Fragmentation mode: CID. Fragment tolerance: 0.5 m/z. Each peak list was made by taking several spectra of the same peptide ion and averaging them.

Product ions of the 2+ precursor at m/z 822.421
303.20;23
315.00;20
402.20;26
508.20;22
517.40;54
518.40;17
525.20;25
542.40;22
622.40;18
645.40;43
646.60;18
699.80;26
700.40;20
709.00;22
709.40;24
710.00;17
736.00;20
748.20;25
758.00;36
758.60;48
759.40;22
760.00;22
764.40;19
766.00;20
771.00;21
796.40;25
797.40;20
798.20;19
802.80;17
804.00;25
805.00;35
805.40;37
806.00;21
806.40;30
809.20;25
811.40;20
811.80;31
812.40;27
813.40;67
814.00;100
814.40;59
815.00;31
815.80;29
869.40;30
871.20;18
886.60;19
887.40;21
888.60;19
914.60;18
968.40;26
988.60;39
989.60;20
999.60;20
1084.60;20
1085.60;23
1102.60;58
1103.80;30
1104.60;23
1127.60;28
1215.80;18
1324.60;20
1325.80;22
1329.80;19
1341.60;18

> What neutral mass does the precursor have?
1642.827 Da; that is (m/z − 1.00728) times 2.

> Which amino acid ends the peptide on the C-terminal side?
It is arginine (R).

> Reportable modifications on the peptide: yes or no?
No.

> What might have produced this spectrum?
NLSNINTELQDVQR
Est. probability: 99%
Also possible: n/a

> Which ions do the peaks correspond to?
303.20 y2; 402.20 y3; 517.40 y4; 518.40 y4 iso1; 525.20 b5-NH3; 542.40 b5; 645.40 y5; 646.60 y5 iso1; 709.00 y12²⁺; 758.60 y6; 759.40 y6 iso1; 813.40 parent-H2O²⁺; 886.60 b8; 887.40 y7; 988.60 y8; 989.60 y8 iso1; 999.60 b9; 1084.60 y9-H2O; 1085.60 y9-NH3; 1102.60 y9; 1127.60 b10; 1215.80 y10; 1324.60 b12-NH3; 1329.80 y11; 1341.60 b12

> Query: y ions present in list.
y2, y3, y4, y5, y6, y7, y8, y9, y10, y11 and y12.

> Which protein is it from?
Vesicle-trafficking protein SEC22b-B (sec22bb, Q7SXP0), residues 134 to 147.

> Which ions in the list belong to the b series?
b5, b8, b9, b10 and b12.

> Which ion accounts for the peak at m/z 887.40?
Assignment for m/z 887.40: y7, i.e. the last 7 residues (ELQDVQR), charge 1+.